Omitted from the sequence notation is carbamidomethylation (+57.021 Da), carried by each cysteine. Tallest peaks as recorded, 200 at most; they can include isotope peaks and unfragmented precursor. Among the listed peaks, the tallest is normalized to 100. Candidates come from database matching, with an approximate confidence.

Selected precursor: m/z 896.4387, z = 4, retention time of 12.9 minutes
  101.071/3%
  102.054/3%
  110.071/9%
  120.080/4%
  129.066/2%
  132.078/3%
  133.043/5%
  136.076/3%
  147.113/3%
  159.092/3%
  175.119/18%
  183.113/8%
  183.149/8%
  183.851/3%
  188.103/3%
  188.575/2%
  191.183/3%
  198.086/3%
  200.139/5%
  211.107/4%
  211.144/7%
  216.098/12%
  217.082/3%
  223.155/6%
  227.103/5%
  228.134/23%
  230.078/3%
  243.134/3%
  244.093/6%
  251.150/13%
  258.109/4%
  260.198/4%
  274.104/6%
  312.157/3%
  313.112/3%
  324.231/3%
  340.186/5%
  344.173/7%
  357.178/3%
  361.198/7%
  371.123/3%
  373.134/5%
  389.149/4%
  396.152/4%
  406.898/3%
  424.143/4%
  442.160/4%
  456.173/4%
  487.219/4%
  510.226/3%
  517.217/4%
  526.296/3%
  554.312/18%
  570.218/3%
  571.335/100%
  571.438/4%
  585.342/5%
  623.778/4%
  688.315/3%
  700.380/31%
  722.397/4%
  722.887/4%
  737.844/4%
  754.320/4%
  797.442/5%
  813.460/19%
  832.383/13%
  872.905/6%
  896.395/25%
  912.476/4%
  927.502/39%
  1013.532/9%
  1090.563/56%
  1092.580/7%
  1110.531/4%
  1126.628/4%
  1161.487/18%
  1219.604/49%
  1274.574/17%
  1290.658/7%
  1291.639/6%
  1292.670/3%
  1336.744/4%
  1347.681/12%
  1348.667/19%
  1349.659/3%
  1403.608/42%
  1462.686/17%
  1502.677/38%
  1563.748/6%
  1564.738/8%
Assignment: HLGNGACAHDQLEVIELDNCPLITDASLEHLK, 0.90
Formula: C152H244N44O52S2; Calculated monoisotopic mass: 3581.7243 Da; Matched intensity: 29%; Bonds covered: 14 of 31; Measured neutral mass: 3581.726 Da
Fragment assignments: 1090.563 is y19^2, 1403.608 is b13, 1502.677 is b14, 1161.487 is b11, 1274.574 is b12, 251.150 is b2, 1013.532 is y9, 110.071 is immonium H, 274.104 is DAS internal, 223.155 is a2, 872.905 is b16^2, 797.442 is y7, 133.043 is immonium C(cam), 1336.744 is y12, 517.217 is b10^2, 260.198 is y2, 912.476 is y8, 526.296 is y4, 357.178 is DQL internal, 147.113 is y1, 101.071 is immonium Q, 102.054 is immonium E
Likely co-fragmented peptide: INTDGAEYNIEPLWR, charge 2, m/z 895.94; its peaks: 175.119 is y1, 228.134 is b2, 361.198 is y2, 571.335 is y4, 700.380 is y5, 813.460 is y6, 927.502 is y7, 1219.604 is y9, 1462.686 is y12, 1563.748 is y13

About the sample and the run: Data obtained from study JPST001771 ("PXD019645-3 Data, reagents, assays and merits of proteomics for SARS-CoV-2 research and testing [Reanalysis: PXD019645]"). Experimental condition: material: cells. Peptides were generated by digestion with trypsin. Source instrument: Orbitrap Fusion Lumos.